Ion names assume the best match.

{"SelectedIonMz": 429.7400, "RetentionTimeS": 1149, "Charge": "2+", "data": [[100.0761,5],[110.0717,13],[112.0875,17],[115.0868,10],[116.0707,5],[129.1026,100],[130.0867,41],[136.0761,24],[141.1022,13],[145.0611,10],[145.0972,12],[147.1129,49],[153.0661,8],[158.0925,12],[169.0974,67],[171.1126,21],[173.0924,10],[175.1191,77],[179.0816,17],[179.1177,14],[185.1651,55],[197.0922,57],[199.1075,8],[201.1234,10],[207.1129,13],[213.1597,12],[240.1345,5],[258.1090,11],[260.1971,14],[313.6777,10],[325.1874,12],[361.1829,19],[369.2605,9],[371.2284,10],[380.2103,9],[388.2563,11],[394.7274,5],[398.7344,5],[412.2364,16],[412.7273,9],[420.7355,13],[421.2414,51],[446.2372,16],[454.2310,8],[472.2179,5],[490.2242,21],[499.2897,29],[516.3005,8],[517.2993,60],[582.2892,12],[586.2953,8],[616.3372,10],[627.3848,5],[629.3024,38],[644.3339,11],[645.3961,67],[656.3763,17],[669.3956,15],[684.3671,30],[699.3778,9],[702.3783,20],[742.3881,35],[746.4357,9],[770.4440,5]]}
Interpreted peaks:
y1	175.1191
y3	361.1829
y4	490.2242
y6++	380.2103
b2	213.1597
b3	369.2605
b6	684.3671
y1-NH3	158.0925
y4-H2O	472.2179
y5-NH3	629.3024
y6-NH3	742.3881
a2	185.1651
a6	656.3763
p-H2O++	420.7355
immonium R-NH3	112.0875
Putative peptide: VLREGER (0.90)
Molecular formula: C35H63N13O12; Calculated monoisotopic mass: 857.4719 Da; Share of listed intensity explained: 28%; Bonds covered: 5 of 6; Measured neutral mass: 857.465 Da

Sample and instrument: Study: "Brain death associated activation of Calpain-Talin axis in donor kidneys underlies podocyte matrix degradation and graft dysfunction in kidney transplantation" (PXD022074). Source species: Homo sapiens. Experimental condition: run type: fraction series; material: kidney cortex biopsy, pooled; fraction: gel slice 11. Proteins were subjected to digestion with trypsin. The instrument was Q Exactive HF.